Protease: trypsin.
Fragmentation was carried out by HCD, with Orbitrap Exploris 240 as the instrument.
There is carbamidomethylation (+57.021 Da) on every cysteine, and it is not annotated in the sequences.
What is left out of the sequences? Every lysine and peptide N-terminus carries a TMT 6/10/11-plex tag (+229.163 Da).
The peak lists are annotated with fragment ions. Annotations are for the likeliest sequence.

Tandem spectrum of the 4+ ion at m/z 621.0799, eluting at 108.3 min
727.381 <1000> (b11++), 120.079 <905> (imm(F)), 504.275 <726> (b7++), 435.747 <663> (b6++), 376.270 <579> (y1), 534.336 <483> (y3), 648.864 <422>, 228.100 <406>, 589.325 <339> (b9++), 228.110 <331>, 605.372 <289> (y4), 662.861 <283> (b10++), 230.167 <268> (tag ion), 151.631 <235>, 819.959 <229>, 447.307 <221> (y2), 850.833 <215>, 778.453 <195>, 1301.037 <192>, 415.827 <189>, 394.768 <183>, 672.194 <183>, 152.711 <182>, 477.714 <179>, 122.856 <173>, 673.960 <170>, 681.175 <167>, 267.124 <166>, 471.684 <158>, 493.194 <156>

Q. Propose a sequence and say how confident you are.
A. GRQLADHLGFEFFEASAK
Confidence in the match: confident

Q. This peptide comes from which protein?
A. Ras-related protein Rab-3A (Rab3a, P63011), residues 150 to 167.

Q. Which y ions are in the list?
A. y1, y2, y3 and y4.

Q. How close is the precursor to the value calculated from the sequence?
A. A theoretical m/z of 621.0877 puts the error at -12.6 ppm.